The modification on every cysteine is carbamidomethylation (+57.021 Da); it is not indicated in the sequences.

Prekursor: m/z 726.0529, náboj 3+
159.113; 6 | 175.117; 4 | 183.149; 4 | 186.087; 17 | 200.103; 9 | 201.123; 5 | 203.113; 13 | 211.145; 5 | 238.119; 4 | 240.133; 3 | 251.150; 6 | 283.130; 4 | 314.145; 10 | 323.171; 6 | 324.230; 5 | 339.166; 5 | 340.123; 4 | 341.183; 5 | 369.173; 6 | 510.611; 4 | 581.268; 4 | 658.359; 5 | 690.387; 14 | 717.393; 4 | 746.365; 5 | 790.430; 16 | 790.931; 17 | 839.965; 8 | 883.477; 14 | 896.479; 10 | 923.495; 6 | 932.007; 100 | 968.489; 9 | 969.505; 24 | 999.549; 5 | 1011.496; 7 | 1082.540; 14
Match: GGAQPSVEAPAAPRPTATQLTR (confidence 90%)
Mods: none
Chemical formula: C92H154N30O31
Cleavages seen: 7 of 21
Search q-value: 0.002
From protein: Mitochondrial glutamate carrier 1 (SLC25A22, Q9H936)
Taxon: Homo sapiens
Cleavage: one end was not made by the enzyme
Explained peaks:
ion	m/z
y18^2+	932.007
b3	186.087
y7	790.430
y17^2+	883.477
y13^2+	690.387
b4	314.145
int. AQ	200.103
y16^2+	839.965
int. EAPA	369.173
y18-NH3^2+	923.495
y14-NH3^2+	717.393
y1	175.117
int. APA	240.133

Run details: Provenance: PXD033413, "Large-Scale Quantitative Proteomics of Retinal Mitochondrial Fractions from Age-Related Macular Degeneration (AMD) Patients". The sample was prepared from Homo sapiens. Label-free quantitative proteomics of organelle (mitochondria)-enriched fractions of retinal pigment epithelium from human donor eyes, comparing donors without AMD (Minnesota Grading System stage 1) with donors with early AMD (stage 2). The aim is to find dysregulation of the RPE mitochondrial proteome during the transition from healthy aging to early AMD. The sample: material: retinal pigment epithelium, organelle-enriched fraction; clinical group: early AMD (Minnesota Grading System stage 2). enzyme=trypsin. Run on Orbitrap Fusion Lumos.